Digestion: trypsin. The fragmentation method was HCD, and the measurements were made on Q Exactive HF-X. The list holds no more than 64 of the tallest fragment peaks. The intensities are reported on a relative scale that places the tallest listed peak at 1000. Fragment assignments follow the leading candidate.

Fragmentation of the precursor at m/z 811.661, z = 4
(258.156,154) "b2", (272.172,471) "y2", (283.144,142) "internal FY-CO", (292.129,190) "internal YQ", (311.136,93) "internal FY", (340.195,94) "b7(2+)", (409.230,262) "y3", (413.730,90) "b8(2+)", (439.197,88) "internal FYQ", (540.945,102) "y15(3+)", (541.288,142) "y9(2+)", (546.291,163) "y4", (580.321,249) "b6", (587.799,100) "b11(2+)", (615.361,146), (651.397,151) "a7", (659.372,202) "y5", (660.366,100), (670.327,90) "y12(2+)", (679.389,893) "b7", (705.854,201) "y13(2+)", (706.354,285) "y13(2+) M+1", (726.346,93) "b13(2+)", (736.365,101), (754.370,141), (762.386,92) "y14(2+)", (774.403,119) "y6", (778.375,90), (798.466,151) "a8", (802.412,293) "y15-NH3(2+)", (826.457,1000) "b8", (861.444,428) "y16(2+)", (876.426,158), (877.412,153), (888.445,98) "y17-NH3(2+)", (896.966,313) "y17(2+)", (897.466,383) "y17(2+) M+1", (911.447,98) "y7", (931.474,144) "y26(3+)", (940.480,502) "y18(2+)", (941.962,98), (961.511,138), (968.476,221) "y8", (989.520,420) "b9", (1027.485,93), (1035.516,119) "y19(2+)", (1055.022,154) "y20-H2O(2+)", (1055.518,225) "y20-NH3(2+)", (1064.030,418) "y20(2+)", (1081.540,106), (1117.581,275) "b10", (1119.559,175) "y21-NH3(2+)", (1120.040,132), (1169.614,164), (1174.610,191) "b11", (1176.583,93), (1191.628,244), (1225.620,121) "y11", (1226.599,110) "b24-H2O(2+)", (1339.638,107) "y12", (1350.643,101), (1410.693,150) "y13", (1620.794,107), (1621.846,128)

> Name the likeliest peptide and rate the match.
RTPPAGVFYQGW[+3.9949]SATPIANGSLGHDIHHPR
How sure: 90%

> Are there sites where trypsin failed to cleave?
Yes; the enzyme missed 1, after R1.

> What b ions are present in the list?
b2, b6, b7, b8, b9, b10, b11 and b13.

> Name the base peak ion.
The peak at m/z 826.457 is the ion b8, which here means the first 8 residues (RTPPAGVF), charge 1+.

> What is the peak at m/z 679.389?
That peak, m/z 679.389, is b7: the first 7 residues (RTPPAGV), charge 1+.